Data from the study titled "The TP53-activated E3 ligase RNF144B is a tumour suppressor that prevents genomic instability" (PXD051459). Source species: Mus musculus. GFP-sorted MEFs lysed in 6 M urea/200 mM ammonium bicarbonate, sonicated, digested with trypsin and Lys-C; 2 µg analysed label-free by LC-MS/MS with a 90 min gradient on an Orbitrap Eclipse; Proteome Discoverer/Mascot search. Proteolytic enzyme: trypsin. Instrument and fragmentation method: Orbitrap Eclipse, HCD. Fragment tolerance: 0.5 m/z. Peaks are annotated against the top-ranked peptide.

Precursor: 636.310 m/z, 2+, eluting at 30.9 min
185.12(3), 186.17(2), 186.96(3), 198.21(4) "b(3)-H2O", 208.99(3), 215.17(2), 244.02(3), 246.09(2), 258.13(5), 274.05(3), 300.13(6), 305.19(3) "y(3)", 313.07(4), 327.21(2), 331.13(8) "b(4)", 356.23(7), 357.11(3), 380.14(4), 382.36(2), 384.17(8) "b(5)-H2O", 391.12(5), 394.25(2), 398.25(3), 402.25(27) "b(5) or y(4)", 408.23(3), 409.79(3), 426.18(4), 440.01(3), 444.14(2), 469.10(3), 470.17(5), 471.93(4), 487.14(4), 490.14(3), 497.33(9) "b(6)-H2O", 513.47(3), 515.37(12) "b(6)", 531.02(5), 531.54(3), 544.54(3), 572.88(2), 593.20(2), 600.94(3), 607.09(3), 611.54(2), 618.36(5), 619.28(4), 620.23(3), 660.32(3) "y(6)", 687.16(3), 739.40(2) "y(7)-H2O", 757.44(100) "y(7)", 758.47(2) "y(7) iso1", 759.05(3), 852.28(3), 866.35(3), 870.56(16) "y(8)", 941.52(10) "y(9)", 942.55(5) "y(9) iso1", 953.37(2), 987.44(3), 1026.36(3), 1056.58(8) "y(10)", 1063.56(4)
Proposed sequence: GSADALPEEPSAK (high, 99%)
Modified residues: none
Calculated mass: 1270.6041 Da
Intensity explained: 58%
Cleavage: one end was not made by the enzyme
Order not shown by the fragments: G1-A3, E8-P10, S11-K13